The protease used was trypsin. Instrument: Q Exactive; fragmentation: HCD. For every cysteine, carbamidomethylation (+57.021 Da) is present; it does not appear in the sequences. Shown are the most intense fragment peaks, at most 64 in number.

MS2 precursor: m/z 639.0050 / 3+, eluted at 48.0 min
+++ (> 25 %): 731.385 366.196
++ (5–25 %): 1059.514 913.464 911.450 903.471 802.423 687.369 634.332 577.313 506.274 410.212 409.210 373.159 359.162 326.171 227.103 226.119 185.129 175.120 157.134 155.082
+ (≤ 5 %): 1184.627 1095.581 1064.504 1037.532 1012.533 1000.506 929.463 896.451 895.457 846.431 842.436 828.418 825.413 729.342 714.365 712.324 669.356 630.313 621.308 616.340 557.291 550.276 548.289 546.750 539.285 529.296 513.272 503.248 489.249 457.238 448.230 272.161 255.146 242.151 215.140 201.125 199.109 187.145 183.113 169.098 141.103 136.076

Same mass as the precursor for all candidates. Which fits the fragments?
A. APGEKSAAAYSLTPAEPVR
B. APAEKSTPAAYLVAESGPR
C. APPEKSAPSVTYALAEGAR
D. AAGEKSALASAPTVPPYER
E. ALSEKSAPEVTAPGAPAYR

E: ALSEKSAPEVTAPGAPAYR. Matched b and y ions per candidate: 3 for A, 2 for B, 6 for C, 2 for D and 17 for E.

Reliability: near certain, 99%
Annotated peaks: 731.385 = y7 | 366.196 = y7 2+ | 913.464 = b9 | 634.332 = y6 | 157.134 = a2 | 506.274 = y4 | 227.103 = internal PE | 687.369 = b7 | 185.129 = b2 | 155.082 = internal PG | 802.423 = y8 | 226.119 = internal APG | 903.471 = y9 | 175.120 = y1 | 326.171 = internal PEV | 577.313 = y5 | 669.356 = b7-H2O | 1012.533 = b10 | 183.113 = internal LS-H2O | 548.289 = b11-H2O 2+ | 489.249 = y4-NH3 | 714.365 = y7-NH3 | 557.291 = b11 2+ | 136.076 = imm Y | 199.109 = internal PE-CO | 1095.581 = b11-H2O | 457.238 = b9 2+ | 895.457 = b9-H2O | 169.098 = internal AP | 201.125 = internal LS | 448.230 = b9-H2O 2+ | 529.296 = b5 | 141.103 = internal AP-CO | 272.161 = b3 | 1184.627 = b12